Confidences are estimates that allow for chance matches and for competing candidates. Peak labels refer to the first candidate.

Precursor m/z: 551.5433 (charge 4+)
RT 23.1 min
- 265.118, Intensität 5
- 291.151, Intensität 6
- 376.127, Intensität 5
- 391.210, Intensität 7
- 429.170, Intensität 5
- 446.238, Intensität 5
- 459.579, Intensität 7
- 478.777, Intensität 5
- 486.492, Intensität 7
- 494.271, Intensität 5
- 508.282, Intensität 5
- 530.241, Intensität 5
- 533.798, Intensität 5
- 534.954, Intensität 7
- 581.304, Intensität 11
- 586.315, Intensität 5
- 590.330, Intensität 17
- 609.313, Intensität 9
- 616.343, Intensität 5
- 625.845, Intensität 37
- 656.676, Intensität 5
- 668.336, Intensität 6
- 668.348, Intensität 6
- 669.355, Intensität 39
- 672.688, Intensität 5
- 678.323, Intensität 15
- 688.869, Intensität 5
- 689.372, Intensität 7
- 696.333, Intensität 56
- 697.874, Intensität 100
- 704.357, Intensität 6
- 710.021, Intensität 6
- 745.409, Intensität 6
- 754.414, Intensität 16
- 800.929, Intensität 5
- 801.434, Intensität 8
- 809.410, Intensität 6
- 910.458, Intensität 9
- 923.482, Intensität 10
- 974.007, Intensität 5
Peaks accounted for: 910.458 (y(8)); 590.330 (y(10)^2); 625.845 (y(11)^2); 669.355 (y(12)^2); 697.874 (y(13)^2); 754.414 (y(14)^2); 446.238 (b(4)); 696.333 (b(6)); 809.410 (b(7)); 688.869 (y(13)-18^2); 689.372 (y(13)-17^2); 745.409 (y(14)-18^2); 678.323 (b(6)-18); 668.336 (a(6)); 265.118 (internal TY)
Suggested sequence: STRTYSLGSALRPSTSRSLY, 90%
PTMs: none; Calculated mass: 2202.1393 Da; Matched intensity: 68%; Bond coverage: 7 of 19; Taxon: Mus musculus; Neutral mass: 2202.144 Da

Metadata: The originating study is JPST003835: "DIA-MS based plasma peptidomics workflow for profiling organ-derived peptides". Biological source: Mus musculus. Conditions of this sample: material: pancreas; extract: endogenous peptide extract. The peptides were analyzed without enzymatic digestion. Measured on timsTOF HT.